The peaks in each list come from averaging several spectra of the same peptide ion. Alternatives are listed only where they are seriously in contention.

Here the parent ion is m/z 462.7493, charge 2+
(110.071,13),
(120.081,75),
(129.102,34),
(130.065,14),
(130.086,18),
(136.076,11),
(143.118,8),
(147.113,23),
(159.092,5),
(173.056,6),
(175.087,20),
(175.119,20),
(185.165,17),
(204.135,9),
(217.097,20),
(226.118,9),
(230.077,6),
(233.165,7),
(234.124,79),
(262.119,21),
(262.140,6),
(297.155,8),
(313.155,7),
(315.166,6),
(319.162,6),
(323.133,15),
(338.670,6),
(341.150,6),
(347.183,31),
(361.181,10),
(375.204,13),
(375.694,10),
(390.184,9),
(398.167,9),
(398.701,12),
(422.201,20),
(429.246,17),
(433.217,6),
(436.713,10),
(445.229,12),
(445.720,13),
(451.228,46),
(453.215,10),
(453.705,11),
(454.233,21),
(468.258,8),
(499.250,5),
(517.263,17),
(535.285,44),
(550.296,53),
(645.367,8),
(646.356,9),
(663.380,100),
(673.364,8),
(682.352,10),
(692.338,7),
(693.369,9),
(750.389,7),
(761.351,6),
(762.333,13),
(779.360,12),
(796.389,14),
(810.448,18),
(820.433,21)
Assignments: 120.081 [immonium F]; 226.118 [y2]; 234.124 [a2]; 262.119 [b2]; 375.204 [b3]; 433.217 [y4-H2O]; 451.228 [y4]; 454.233 [precursor-NH3++]; 550.296 [y5]; 646.356 [y6-NH3]; 663.380 [y6]; 682.352 [b6-NH3]; 810.448 [y7]
Proposed peptide: NFLVPQGK with a sodium ion in place of a proton (+21.982 Da); the site is not settled (high)
Source protein: Large ribosomal subunit protein bL9 (rplI, P0A7R1)
Protein's organism: Escherichia coli

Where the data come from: The sample analysed here came from Escherichia coli. Peptide fragmentation: HCD.